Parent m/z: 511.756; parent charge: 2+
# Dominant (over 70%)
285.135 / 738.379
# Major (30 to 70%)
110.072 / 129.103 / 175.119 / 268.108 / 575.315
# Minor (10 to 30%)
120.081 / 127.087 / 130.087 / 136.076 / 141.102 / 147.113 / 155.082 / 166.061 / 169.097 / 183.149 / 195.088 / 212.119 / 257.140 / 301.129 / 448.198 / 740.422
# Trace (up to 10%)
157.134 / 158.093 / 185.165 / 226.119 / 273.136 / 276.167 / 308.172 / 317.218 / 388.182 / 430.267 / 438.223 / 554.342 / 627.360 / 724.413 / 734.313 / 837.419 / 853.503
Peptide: FHYGITER (prob. 0.50); alternatively FHYGLTER (prob. 0.50)
Precursor neutral mass: 1021.497 Da
Explained peaks under the best match:
- 175.119: y1
- 575.315: y5
- 738.379: y6
- 438.223: y7^2
- 285.135: b2
- 448.198: b3
- 158.093: y1-17
- 388.182: y3-17
- 257.140: a2
- 273.136: internal HY-28
- 301.129: internal HY
- 110.072: imm H
- 120.081: imm F
- 136.076: imm Y

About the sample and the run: Protease: trypsin. The data come from Q Exactive.